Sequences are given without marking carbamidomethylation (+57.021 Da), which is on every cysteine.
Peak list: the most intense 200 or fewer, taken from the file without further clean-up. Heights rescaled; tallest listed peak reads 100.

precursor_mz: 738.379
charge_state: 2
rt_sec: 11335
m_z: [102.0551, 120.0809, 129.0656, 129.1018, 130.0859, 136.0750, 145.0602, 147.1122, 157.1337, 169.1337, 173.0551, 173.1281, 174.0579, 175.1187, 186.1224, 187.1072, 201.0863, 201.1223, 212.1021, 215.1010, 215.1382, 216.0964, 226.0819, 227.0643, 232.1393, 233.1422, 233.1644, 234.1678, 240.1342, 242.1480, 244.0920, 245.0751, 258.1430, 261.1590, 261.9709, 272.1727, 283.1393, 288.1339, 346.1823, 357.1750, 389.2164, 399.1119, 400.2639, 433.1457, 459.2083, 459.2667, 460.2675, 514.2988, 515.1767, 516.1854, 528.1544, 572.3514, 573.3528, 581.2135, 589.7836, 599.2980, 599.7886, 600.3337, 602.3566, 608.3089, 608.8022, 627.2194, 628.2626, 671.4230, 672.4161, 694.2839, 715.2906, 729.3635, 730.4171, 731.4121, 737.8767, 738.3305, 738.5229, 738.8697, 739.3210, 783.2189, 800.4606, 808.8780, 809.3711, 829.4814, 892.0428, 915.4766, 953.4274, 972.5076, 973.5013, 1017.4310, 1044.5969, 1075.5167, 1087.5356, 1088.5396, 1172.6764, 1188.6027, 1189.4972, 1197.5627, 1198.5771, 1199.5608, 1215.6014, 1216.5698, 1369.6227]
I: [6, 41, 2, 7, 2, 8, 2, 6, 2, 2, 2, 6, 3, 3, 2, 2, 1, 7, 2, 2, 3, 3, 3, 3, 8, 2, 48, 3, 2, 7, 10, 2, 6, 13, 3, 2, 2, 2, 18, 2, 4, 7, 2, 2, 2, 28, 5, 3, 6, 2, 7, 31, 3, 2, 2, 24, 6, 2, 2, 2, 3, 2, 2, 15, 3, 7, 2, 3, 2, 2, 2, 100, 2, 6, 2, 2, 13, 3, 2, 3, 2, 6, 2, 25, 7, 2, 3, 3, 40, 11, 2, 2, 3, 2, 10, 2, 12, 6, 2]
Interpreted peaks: 175.12 y1; 232.14 y2; 346.18 y3; 459.27 y4; 572.35 y5; 671.42 y6; 800.46 y7; 972.51 y9; 1087.54 y10; 1215.60 y11; 261.16 b2; 389.22 b3; 1198.58 y11-NH3; 599.30 y11-H2O²⁺; 599.79 y11-NH3²⁺; 233.16 a2; 729.36 precursor-H2O²⁺; 145.06 DG-CO internal; 173.06 DG internal; 216.10 QD-CO internal; 227.06 DE-H2O internal; 242.15 LQ internal; 244.09 QD internal; 245.08 DE internal; 357.18 LQD internal; 102.06 imm. E; 120.08 imm. F; 233.14 y2 iso1; 234.17 a2 iso1; 460.27 y4 iso1; 573.35 y5 iso1; 1088.54 y10 iso1
Best candidate: FLQDGDEVIINGR
Estimated confidence: 99%
Runners-up: nothing close
PTMs: none
Chemical formula: C64H102N18O22
Theoretical neutral mass: 1474.7416 Da
Bonds covered: 10 of 12
Measured neutral mass: 1474.743 Da

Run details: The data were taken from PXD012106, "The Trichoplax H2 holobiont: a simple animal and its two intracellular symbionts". Sample from Trichoplax sp. H2. Sample details: material: whole animals. Cleavage enzyme: trypsin. Peptides were fragmented with HCD and the spectra were recorded on Q Exactive.